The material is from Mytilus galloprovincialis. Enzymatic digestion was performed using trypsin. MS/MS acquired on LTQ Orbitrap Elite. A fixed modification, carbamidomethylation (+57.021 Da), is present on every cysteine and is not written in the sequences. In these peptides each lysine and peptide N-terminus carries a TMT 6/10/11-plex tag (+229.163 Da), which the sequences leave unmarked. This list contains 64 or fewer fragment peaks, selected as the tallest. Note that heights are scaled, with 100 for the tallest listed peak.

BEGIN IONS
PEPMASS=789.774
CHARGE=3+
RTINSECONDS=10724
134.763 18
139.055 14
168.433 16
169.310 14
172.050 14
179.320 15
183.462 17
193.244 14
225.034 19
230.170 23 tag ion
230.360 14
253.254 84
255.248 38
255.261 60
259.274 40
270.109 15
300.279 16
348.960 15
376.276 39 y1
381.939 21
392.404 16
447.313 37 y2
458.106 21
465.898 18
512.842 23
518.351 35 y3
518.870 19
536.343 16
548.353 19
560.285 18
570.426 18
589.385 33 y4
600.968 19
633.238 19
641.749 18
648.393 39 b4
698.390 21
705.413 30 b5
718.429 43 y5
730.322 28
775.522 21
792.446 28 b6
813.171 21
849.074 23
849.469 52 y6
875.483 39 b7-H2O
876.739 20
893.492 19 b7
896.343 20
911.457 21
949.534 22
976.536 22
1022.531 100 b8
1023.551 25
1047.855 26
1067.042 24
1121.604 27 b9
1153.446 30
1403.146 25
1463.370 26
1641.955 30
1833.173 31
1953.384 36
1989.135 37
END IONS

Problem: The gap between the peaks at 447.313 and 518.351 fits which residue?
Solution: The gap comes to 71.038. The residue that fits is alanine (A), residue mass 71.037.

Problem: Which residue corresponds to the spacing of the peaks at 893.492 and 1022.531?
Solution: The spacing of 129.039 matches glutamate (E), whose residue mass is 129.043.

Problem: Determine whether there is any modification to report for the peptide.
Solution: No modifications to list.

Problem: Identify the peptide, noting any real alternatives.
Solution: VAFTGSTEVGQLVMEAAAK [confident, 99%]

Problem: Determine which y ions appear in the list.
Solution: y1, y2, y3, y4, y5 and y6.

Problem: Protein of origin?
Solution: Omega-crystallin (MGAL_10B023521, A0A8B6GKQ4), residues 236 to 254 (shared; other genes: 1).